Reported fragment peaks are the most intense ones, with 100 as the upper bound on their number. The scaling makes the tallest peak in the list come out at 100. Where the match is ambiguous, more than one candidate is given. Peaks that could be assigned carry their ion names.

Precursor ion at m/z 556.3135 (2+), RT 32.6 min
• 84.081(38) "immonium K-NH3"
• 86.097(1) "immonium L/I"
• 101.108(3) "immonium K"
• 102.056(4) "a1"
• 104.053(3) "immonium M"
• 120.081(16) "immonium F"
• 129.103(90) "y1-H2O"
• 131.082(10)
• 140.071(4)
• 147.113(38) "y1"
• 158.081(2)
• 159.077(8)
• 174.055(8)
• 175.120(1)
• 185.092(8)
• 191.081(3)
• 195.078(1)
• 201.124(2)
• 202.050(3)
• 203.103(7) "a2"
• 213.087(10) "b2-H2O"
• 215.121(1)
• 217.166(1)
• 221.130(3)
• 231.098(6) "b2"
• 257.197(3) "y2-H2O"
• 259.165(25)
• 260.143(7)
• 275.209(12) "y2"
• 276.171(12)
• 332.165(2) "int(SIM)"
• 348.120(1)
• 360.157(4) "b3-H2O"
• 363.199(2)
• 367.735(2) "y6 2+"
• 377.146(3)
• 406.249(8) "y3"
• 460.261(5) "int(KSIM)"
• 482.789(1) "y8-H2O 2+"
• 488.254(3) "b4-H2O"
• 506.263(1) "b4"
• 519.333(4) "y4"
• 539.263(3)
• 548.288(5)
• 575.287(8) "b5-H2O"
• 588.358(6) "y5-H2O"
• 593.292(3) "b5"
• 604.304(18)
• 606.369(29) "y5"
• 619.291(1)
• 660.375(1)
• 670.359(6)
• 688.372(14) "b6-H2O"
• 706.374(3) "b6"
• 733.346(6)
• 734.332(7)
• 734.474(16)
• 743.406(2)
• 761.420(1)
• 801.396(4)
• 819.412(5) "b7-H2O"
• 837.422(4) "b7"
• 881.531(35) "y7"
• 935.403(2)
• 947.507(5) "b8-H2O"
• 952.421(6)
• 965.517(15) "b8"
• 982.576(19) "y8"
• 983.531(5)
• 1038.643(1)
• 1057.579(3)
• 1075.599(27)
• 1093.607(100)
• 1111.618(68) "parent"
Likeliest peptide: ETFKSIMKK
Est. probability: 0.99
Modifications: none; Theoretical neutral mass: 1110.6107 Da; Matched intensity: 60%; Protein: Transcription factor p65 (RELA, Q04206); Protein's organism: Homo sapiens; Precursor neutral mass: 1110.612 Da; Order taken from the database: none

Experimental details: Source organism: Homo sapiens. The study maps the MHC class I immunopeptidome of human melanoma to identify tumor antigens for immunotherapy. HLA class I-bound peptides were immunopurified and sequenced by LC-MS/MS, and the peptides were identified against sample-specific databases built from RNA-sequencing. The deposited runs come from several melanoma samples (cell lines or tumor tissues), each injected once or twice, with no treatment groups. Which protease was used? None; the peptides were measured undigested. Tandem mass spectra were obtained on orbitrap.